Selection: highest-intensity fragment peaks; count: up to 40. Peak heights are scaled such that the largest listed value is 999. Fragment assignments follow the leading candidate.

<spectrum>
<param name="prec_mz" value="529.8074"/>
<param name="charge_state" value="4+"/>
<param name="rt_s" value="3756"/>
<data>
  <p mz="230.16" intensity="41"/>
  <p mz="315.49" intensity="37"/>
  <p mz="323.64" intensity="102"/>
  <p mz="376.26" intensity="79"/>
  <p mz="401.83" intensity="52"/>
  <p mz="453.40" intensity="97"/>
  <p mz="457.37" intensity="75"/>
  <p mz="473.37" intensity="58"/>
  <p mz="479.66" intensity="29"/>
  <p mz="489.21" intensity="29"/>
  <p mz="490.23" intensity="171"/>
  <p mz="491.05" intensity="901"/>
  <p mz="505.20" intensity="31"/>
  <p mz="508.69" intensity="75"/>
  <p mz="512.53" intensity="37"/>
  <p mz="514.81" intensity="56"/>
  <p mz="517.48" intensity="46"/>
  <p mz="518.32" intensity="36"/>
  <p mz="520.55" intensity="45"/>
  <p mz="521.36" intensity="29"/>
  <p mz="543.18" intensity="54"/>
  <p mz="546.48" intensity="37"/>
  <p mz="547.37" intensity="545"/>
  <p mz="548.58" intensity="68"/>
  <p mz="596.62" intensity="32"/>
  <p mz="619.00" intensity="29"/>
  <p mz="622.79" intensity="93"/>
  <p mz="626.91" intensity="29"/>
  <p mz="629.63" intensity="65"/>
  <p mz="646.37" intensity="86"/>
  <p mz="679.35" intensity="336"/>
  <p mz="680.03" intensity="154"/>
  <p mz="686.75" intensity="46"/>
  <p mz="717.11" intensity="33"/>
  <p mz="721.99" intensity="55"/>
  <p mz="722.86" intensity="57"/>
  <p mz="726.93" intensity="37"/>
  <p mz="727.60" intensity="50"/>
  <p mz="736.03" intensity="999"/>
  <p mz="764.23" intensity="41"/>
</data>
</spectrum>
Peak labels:
m/z 323.64: y4++
m/z 376.26: y1+
m/z 457.37: b2+
m/z 490.23: y2+
m/z 547.37: y3+
m/z 622.79: b9++
m/z 646.37: y4+
m/z 679.35: b10++
m/z 736.03: b11++
Assignment: VK(tmt)DTEDVPMILVGNK(tmt)
Certainty: almost certain
Close rivals: -
Theoretical neutral mass: 2115.2015 Da | Mass error: -0.5 ppm | Share of listed intensity explained: 51% | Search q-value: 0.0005

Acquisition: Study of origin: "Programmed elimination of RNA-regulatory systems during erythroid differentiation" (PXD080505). Organisms in this study: Homo sapiens and Mus musculus. Recorded for this sample: material: sorted blood reticulocytes; method: TMT multiplexed, SPS-MS3 with FAIMS; fraction: BPRP fraction 05. Digestion protease: trypsin. Tandem mass spectra were obtained by CID. Low-resolution MS/MS; allow 0.5 m/z on fragment masses.